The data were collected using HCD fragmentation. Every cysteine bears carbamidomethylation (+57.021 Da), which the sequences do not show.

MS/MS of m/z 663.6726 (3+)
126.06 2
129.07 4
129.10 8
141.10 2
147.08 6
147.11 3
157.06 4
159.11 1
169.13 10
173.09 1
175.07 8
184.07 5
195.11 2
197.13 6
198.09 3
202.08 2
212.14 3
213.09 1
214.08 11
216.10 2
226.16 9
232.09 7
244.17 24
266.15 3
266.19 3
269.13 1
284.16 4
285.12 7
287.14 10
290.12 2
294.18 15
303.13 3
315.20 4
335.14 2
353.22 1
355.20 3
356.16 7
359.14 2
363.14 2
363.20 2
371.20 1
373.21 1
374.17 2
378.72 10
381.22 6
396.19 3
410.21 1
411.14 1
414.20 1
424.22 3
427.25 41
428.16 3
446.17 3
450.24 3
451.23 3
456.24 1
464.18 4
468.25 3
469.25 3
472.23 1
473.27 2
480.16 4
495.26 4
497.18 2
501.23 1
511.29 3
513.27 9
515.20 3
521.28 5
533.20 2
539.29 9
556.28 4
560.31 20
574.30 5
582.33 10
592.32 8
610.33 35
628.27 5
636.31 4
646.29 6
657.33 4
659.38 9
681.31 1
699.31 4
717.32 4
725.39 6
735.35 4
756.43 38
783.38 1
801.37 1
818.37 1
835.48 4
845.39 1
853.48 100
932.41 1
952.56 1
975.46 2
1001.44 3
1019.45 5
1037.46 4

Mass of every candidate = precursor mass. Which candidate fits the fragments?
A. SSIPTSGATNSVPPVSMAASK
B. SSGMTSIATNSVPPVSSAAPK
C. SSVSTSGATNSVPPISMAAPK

B, peptide SSGMTSIATNSVPPVSSAAPK. In terms of matched b and y ions, the counts are 2 for A, 16 for B and 4 for C.

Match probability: 99%
Annotated peaks: 129.10 (y1-H2O), 147.08 (a2), 147.11 (y1), 157.06 (b2-H2O), 169.13 (internal-VP-CO), 173.09 (internal-AT), 175.07 (b2), 184.07 (internal-NS-H2O), 195.11 (internal-PP), 197.13 (internal-VP), 198.09 (internal-TN-H2O), 202.08 (internal-NS), 214.08 (b3-H2O), 216.10 (internal-TN), 226.16 (y2-H2O), 232.09 (b3), 244.17 (y2), 266.15 (internal-SVP-H2O), 269.13 (internal-ATN-H2O), 284.16 (internal-SVP), 285.12 (internal-TNS-H2O), 287.14 (internal-ATN), 290.12 (internal-GMT), 294.18 (internal-VPP), 303.13 (internal-TNS), 315.20 (y3), 335.14 (a4), 363.14 (b4), 371.20 (internal-PVSS), 373.21 (internal-TSIA), 374.17 (internal-ATNS), 378.72 (y8(2+)), 381.22 (internal-SVPP), 427.25 (y9(2+)), 446.17 (b5-H2O), 456.24 (y5-NH3), 464.18 (b5), 468.25 (internal-PPVSS), 473.27 (y5), 511.29 (y11-H2O(2+)), 513.27 (internal-PVSSAA), 533.20 (b6-H2O), 539.29 (internal-PPVSSA), 560.31 (y6), 646.29 (b7-H2O), 659.38 (y7), 717.32 (b8-H2O), 756.43 (y8), 835.48 (y9-H2O), 853.48 (y9), 952.56 (y10), 1019.45 (b11-H2O), 1037.46 (b11)